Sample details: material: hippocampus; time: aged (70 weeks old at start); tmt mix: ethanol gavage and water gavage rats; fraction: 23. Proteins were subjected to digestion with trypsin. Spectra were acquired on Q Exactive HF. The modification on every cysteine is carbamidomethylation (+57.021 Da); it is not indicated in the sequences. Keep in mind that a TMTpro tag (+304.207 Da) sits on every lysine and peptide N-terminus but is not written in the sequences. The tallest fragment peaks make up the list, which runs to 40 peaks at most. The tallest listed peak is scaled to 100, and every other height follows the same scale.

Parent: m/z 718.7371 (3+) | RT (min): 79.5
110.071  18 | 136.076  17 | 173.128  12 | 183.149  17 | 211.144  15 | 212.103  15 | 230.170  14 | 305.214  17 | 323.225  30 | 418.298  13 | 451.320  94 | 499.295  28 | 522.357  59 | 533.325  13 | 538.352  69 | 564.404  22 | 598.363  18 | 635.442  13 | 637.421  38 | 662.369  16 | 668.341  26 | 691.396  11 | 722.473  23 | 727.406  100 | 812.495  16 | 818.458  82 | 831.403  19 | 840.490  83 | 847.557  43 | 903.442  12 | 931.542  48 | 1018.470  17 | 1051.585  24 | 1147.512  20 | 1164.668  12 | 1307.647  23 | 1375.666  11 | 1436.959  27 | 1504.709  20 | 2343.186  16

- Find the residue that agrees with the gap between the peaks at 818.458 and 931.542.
  Observed 113.084, residue mass 113.084, matched to leucine or isoleucine (L/I).

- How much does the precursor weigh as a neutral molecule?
  Take the m/z, subtract 1.00728, multiply what remains by 3, and you get 2153.189 Da.

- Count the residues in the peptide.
  It contains 14 residues.

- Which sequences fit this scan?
  EVGEVLCTDPLVSK
Conf.: 98%

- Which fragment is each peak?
  y1 = 451.320, y2 = 538.352, y3 = 637.421, y5 = 847.557, b2 = 533.325, b5 = 818.458, b6 = 931.542, b9 = 1307.647, whole tag = 305.214

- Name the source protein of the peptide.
  Succinate-semialdehyde dehydrogenase, mitochondrial (Aldh5a1, P51650), residues 254 to 267.

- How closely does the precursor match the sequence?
  Using the theoretical m/z of 718.7372, one obtains an error of -0.2 ppm.